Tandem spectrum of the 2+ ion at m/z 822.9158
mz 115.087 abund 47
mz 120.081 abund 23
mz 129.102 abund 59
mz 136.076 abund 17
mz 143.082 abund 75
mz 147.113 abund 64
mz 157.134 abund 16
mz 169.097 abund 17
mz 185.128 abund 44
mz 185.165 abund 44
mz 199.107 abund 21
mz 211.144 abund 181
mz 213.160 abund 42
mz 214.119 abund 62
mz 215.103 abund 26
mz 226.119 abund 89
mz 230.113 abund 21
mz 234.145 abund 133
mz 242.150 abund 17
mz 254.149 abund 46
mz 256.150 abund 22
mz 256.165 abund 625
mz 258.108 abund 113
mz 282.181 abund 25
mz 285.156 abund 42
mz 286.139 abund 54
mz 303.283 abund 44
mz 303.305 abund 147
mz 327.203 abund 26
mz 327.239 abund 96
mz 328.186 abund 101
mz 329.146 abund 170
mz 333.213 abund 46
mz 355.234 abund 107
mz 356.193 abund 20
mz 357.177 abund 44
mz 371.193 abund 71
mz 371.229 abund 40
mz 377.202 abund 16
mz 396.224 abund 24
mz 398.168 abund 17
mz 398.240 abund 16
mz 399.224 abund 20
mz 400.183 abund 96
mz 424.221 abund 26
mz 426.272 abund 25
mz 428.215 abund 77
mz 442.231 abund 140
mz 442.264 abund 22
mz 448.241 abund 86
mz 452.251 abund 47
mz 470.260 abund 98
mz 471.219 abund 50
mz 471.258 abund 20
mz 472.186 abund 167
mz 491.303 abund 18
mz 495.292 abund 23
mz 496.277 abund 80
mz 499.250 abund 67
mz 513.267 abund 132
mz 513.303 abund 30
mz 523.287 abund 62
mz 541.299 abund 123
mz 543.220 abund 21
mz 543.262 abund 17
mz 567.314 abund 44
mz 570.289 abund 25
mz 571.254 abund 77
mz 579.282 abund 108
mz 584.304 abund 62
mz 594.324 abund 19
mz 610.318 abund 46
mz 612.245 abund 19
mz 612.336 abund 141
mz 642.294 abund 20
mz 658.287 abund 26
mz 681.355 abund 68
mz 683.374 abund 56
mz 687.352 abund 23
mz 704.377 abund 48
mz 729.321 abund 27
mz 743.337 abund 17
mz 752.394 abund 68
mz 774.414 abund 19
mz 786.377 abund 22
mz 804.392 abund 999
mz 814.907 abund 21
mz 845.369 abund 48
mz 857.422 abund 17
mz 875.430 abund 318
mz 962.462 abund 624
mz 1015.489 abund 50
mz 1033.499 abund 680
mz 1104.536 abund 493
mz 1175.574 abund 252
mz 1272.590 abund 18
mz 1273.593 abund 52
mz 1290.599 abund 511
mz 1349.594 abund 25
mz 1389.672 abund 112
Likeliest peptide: AALVDAAASAPQMDVSK [0.99]
Calculated monoisotopic mass: 1643.8189 Da
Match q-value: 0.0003
Observed mass: 1643.817 Da
Cleavage: one end was not made by the enzyme
Ion assignments: {"y1": 147.113, "y2": 234.145, "y3": 333.213, "y4": 448.241, "y5": 579.282, "y7": 804.392, "y8": 875.430, "y9": 962.462, "y10": 1033.499, "y11": 1104.536, "y12": 1175.574, "y13": 1290.599, "y14": 1389.672, "b2": 143.082, "b3": 256.165, "b4": 355.234, "b5": 470.260, "b6": 541.299, "b7": 612.336, "b8": 683.374, "y1-H2O": 129.102, "y7-H2O": 786.377, "y8-H2O": 857.422, "y10-H2O": 1015.489, "y13-H2O": 1272.590, "b5-H2O": 452.251, "b6-H2O": 523.287, "b7-H2O": 594.324, "b9-H2O": 752.394, "a2": 115.087, "a4": 327.239, "a5": 442.264, "a6": 513.303, "int AL-CO": 157.134, "int AP": 169.097, "int AL": 185.128, "int LV-CO": 185.165, "int LV": 213.160, "int AAA": 214.119, "int VD": 215.103, "int PQ": 226.119, "int AAS": 230.113, "int DAA": 258.108, "int VDA": 286.139, "int LVD": 328.186, "int DAAA": 329.146, "int VDAA": 357.177, "int ALVD": 399.224, "int PQMD": 472.186, "int PQMDV": 571.254, "int PQMDVS": 658.287}

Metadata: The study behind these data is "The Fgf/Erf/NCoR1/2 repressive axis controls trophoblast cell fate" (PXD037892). The origin of the sample is Mus musculus. The sample: strain: TSGFP trophoblast stem cell line; material: trophoblast stem cells; genotype: Tbl1x-3xFlag overexpression; treatment: PD0325901; dose: 3 µM; extract: anti-FLAG co-immunoprecipitation of nuclear extract, on-bead digest; method: Q Exactive HF. The digesting enzyme was trypsin. For these spectra the fragmentation method was HCD.